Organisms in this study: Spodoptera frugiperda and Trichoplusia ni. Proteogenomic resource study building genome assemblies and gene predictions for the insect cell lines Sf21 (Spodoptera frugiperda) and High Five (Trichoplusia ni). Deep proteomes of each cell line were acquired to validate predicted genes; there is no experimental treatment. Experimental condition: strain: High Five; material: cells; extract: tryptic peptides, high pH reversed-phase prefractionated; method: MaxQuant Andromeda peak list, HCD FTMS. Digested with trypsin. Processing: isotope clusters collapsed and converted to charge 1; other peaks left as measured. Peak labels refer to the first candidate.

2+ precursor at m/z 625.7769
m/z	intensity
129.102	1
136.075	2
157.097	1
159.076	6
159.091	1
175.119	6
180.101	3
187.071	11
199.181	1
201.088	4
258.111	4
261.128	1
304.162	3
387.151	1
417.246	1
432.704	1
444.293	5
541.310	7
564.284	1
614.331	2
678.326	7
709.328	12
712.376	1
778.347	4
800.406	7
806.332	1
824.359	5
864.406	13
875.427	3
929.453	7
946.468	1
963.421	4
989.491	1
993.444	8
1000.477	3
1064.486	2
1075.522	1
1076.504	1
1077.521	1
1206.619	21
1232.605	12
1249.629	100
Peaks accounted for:
159.08: a2+
159.09: W immonium
175.12: y1+
187.07: b2+
258.11: b3+
304.16: y2+
387.15: b4+
417.25: y3+
432.70: y6++
564.28: y4+
614.33: y5-CH4SO+
678.33: y5+
800.41: y6-CH4SO+
864.41: y6+
929.45: y7-CH4SO+
993.44: y7+
1064.49: y8+
Candidates, best first: {"DAAEWNM[+15.9949]LER": "99%"}
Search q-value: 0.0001
Source protein: Protein SMG5 (LOC113503368, A0A7E5WL39)
Location: 697-706
Observed mass: 1249.539 Da
Order not shown by the fragments: D1-A2